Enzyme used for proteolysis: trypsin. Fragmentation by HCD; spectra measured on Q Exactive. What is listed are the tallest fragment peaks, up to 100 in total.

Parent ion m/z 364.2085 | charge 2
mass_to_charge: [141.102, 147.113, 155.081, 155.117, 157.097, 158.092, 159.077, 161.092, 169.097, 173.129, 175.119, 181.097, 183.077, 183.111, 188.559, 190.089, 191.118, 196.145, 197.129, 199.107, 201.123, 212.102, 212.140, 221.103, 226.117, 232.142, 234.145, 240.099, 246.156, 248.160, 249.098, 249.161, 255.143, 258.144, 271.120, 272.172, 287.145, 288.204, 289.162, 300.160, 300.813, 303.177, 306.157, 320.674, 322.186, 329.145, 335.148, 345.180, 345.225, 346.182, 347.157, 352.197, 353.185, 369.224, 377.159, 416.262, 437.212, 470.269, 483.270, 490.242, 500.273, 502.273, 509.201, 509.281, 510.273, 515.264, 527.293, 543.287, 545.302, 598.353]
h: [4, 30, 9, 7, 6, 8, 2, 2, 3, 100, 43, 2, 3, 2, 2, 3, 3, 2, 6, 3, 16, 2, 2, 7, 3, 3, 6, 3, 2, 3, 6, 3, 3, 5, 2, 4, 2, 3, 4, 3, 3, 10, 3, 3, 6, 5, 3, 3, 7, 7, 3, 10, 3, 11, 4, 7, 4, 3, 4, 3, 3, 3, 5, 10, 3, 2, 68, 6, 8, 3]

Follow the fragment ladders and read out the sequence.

Precursor (2+) at m/z 364.2085: neutral mass 726.402 Da.

y ions in order from the C-terminus, measured from water plus a proton (19.018):
y1 175.119: +156.101 = R
y2 272.172: +97.053 = P
y3 369.224: +97.052 = P
y4 470.269: +101.045 = T
y5 527.293: +57.024 = G
From the end of the y ladder to the whole peptide (MH+): 200.12 = a gap, perhaps L/I + S, or T + V

b series, read from the N-terminus, beginning at a proton (1.007):
b2 201.123: +200.116 = a gap, perhaps L/I + S, or T + V
b3 258.144: +57.021 = G

What the steps support is [200.116 Da]GTPPR; they leave the rest open.

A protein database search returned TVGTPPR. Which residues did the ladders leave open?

The gap of 200.116 is TV, calculated 200.116.
Total: 726.402 Da calculated, 726.402 Da from the precursor.

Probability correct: 95%
Peak identities:
- 157.097: internal-VG
- 158.092: y1-NH3
- 159.077: internal-GT
- 173.129: a2
- 175.119: y1
- 181.097: internal-TP-H2O
- 183.111: b2-H2O
- 199.107: internal-TP
- 201.123: b2
- 255.143: y2-NH3
- 258.144: b3
- 272.172: y2
- 352.197: y3-NH3
- 369.224: y3
- 470.269: y4
- 509.281: y5-H2O
- 510.273: y5-NH3
- 527.293: y5